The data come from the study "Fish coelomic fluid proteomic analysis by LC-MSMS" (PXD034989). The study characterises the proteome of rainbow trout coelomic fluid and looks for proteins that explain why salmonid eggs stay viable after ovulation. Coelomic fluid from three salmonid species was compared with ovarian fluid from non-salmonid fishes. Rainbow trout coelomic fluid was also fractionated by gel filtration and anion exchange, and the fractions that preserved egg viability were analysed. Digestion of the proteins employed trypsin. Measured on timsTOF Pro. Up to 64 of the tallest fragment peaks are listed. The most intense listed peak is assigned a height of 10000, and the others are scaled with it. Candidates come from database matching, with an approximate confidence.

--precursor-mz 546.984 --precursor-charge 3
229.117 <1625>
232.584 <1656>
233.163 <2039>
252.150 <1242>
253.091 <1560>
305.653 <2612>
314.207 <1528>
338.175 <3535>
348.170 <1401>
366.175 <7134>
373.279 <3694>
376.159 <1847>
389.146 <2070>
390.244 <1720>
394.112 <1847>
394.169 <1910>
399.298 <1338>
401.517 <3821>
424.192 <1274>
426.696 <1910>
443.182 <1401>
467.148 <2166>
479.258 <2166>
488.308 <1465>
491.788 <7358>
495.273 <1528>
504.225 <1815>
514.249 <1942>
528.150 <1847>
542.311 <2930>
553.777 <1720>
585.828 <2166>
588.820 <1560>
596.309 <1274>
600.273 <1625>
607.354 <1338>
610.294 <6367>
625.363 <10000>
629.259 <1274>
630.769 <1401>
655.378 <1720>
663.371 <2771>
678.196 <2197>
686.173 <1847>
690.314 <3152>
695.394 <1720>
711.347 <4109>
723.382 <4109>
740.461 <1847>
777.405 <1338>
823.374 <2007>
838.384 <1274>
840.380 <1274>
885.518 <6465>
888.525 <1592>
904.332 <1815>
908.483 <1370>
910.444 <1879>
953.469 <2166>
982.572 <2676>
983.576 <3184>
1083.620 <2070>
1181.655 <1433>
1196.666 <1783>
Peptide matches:
- SLLIETPFIHDILK (high, 99%)
PTMs: none
Formula: C78H127N17O21
Calculated monoisotopic mass: 1637.9392 Da
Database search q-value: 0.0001
Residues the ladder does not order: S1-L3, I4-E5, F8-I9, I12-K14
Assigned peaks:
  314.21 b3
  366.18 int IHD
  373.28 y3
  479.26 int IHDI
  488.31 y4
  491.79 y8²⁺
  495.27 int PFIH
  542.31 y9²⁺
  607.35 y5-H2O
  610.29 int PFIHD
  625.36 y5
  663.37 y11²⁺
  723.38 int PFIHDI
  885.52 y7
  982.57 y8
  983.58 y8 13C
  1083.62 y9